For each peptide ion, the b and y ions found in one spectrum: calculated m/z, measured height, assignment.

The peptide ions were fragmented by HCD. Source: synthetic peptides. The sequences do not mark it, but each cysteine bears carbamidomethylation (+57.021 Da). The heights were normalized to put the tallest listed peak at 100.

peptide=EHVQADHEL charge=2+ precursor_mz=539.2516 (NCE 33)
267.109 100 b2
366.177 31 b3
398.203 14 y3
409.183 35 b7^2
473.704 9 b8^2
474.730 20 y8^2
494.236 7 b4
513.230 13 y4
584.267 23 y5
680.300 26 b6
712.326 16 y6
811.394 37 y7

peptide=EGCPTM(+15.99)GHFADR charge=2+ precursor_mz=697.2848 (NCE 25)
175.119 18 y1
187.071 2 b2
290.146 6 y2
347.102 32 b3
361.183 12 y3
475.711 2 y8^2
508.251 16 y4
524.237 100 y9^2
604.253 42 y10^2
632.763 12 y11^2
645.310 7 y5
702.332 25 y6
849.367 11 y7
886.318 7 b8
950.415 7 y8
1033.387 9 b9
1047.468 66 y9
1219.451 7 b11

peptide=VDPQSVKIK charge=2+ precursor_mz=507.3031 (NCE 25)
147.113 1 y1
215.103 8 b2
260.197 1 y2
312.155 1 b3
351.729 1 y6^2
388.292 1 y3
400.255 100 y7^2
440.214 1 b4
457.769 8 y8^2
487.360 1 y4
527.246 1 b5
574.392 3 y5
626.314 1 b6
702.451 1 y6
754.409 1 b7
799.504 11 y7
867.493 1 b8
914.531 1 y8

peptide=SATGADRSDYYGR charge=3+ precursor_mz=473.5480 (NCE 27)
159.076 19 b2
175.119 4 y1
260.124 2 b3
395.204 4 y3
458.717 5 y7^2
516.231 6 y8^2
551.749 9 y9^2
558.267 5 y4
580.260 63 y10^2
630.784 100 y11^2
666.302 8 y12^2

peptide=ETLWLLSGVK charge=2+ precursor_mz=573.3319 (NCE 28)
147.113 9 y1
231.098 15 b2
246.181 2 y2
303.203 9 y3
344.182 6 b3
390.235 31 y4
401.745 13 y7^2
458.287 11 y8^2
503.319 59 y5
508.811 1 y9^2
530.261 4 b4
616.403 100 y6
643.345 2 b5
756.429 1 b6
802.482 81 y7
900.483 1 b8
915.566 33 y8
1016.614 2 y9

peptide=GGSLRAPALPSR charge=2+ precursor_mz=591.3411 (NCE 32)
115.050 2 b2
175.119 77 y1
202.082 15 b3
262.151 4 y2
315.166 8 b4
320.692 4 y6^2
355.701 4 b8^2
359.204 41 y3
412.243 3 b9^2
434.262 9 y8^2
460.769 4 b10^2
471.267 33 b5
472.288 10 y4
490.804 7 y9^2
534.320 3 y10^2
542.305 12 b6
543.325 7 y5
562.830 2 y11^2
640.378 94 y6
710.394 20 b8
711.415 74 y7
823.478 100 b9
1007.563 23 b11

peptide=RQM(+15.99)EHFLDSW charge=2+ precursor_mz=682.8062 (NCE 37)
205.097 30 y1
285.167 4 b2
292.129 24 y2
349.656 100 b5^2
407.156 1 y3
423.190 34 b6^2
432.202 6 b3
479.732 6 b7^2
537.245 27 b8^2
561.245 30 b4
580.761 1 b9^2
698.304 69 b5
845.372 8 b6
958.456 2 b7
1073.483 4 b8

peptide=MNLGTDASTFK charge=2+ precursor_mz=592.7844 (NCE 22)
147.113 3 y1
246.091 88 b2
294.181 3 y2
359.175 32 b3
395.229 3 y3
416.196 5 b4
470.243 10 y9^2
482.261 4 y4
527.264 11 y10^2
553.298 5 y5
668.325 18 y6
703.308 1 b7
769.373 24 y7
826.394 100 y8
939.478 78 y9
1053.521 19 y10

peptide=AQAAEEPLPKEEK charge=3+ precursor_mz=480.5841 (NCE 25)
147.113 2 y1
200.103 33 b2
271.140 7 b3
276.155 5 y2
315.676 1 y5^2
342.177 1 b4
420.745 9 y7^2
485.266 4 y8^2
533.293 1 y4
549.787 10 y9^2
582.798 1 b11^2
585.306 25 y10^2
600.262 1 b6
620.825 100 y11^2
630.346 13 y5
684.854 1 y12^2
697.315 1 b7
743.430 1 y6
810.399 1 b8
840.483 22 y7
969.525 3 y8
1098.568 1 y9

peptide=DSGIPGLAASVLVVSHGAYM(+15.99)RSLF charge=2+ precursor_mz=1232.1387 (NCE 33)
203.066 4 b2
260.088 27 b3
373.172 17 b4
470.225 3 b5
522.303 5 y4
527.246 6 b6
640.330 11 b7
669.339 7 y5
711.367 11 b8
782.404 12 b9
832.402 6 y6
841.440 4 y15^2
869.436 6 b10
876.959 6 y16^2
903.439 3 y7
912.477 6 y17^2
960.461 20 y8
968.505 5 b11
969.019 2 y18^2
1046.056 100 y20^2
1081.589 6 b12
1097.520 14 y9
1131.109 3 y22^2
1149.599 3 b23^2
1174.625 4 y23^2
1180.657 3 b13
1184.552 27 y10
1283.620 18 y11
1382.688 9 y12
1495.773 8 y13

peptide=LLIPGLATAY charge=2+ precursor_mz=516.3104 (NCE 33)
182.081 86 y1
227.175 100 b2
253.118 26 y2
340.259 7 b3
494.334 19 b5
607.418 11 b6
692.361 40 y7

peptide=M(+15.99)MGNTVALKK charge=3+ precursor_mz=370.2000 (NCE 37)
147.113 68 y1
194.650 2 y3^2
230.168 6 y4^2
275.208 100 y2
279.083 52 b2
279.702 1 y5^2
336.105 20 b3
388.292 27 y3
450.148 28 b4
459.329 86 y4
551.195 14 b5
558.397 10 y5
659.445 5 y6
773.488 2 y7
830.509 1 y8